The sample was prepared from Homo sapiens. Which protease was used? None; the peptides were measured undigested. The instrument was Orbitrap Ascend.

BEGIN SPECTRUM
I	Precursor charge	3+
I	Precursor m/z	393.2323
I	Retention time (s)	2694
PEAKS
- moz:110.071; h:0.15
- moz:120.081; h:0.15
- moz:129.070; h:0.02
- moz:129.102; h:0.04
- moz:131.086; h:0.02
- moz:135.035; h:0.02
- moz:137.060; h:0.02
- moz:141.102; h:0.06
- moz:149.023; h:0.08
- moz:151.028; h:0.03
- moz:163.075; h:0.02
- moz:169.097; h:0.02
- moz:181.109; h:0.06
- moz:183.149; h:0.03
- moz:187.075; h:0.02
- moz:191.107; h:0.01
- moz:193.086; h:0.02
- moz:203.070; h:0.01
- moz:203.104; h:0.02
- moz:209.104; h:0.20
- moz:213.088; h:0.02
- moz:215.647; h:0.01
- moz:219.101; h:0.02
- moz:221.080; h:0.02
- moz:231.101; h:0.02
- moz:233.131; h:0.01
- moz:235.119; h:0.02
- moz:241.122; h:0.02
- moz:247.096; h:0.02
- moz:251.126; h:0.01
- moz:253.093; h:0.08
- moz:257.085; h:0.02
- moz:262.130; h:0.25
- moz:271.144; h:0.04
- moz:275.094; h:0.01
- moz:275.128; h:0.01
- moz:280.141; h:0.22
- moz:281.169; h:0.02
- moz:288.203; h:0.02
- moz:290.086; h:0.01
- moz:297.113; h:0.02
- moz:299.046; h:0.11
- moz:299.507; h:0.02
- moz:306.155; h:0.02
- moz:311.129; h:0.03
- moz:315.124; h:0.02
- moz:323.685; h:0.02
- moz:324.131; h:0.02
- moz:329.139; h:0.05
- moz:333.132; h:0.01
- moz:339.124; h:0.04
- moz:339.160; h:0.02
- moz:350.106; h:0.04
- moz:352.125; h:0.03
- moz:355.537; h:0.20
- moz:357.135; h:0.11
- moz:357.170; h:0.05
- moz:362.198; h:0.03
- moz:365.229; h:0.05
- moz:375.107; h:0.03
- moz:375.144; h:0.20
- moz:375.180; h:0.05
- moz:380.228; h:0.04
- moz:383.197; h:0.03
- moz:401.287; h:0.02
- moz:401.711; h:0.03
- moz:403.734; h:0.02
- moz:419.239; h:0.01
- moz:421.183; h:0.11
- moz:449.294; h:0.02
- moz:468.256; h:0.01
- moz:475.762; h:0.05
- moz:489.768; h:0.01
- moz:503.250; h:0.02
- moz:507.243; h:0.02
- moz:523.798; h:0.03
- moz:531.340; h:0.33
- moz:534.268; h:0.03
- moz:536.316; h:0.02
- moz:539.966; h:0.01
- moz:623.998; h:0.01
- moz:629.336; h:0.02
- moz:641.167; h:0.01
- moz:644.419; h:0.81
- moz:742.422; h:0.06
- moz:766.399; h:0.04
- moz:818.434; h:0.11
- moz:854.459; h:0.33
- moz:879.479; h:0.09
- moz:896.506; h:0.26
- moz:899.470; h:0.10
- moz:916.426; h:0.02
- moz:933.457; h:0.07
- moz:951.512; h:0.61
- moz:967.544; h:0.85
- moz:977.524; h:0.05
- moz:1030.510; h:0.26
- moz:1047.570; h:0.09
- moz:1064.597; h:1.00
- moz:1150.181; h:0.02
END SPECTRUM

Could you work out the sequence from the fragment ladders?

Precursor neutral mass is 1176.675 Da (m/z 393.2323, charge state 3+).

The y ions, taken from the C-terminus, build up from water plus a proton (19.018):
y2 288.203: +269.185 = possibly L/I + R
y3 401.287: +113.084 = L/I
y5 644.419: +243.132 = possibly D + K, or R + S
y7 896.506: +252.087 = possibly D + H
y8 967.544: +71.038 = A
y9 1064.597: +97.053 = P
Between the last y ion and the whole peptide (MH+): 113.09 = L/I

b series, N-terminal residue first, counted from a proton (1.007):
b ion 419.239: +418.232 = a stretch of undetermined residues
b ion 534.268: +115.029 = D

From b 419.239, y 896.506 and the neutral mass: 137.06 = H

Putting the steps together: LPAHD(243.132 Da)L(269.185 Da). This is not a full sequence. L = Leu or Ile.

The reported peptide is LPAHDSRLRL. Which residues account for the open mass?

243.132 = SR (calculated 243.133)
269.185 = RL (calculated 269.185)
The whole peptide comes to 1176.673 Da, against 1176.675 measured.

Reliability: 99%
Fragment matches: imm H (110.071); PA-CO internal (141.102); PA internal (169.097); AH-CO internal (181.109); a2 (183.149); AH internal (209.104); HD internal (253.093); y2 (288.203); y7(3+) (299.507); PAH internal (306.155); AHD internal (324.131); y9(3+) (355.537); y6(2+) (380.228); y3 (401.287); b4 (419.239); PAHD internal (421.183); y8-NH3(2+) (475.762); b9(2+) (523.798); b5 (534.268); y5 (644.419); y6-NH3 (742.422); y7-NH3 (879.479); y7 (896.506); y8 (967.544); y9-NH3 (1047.570); y9 (1064.597)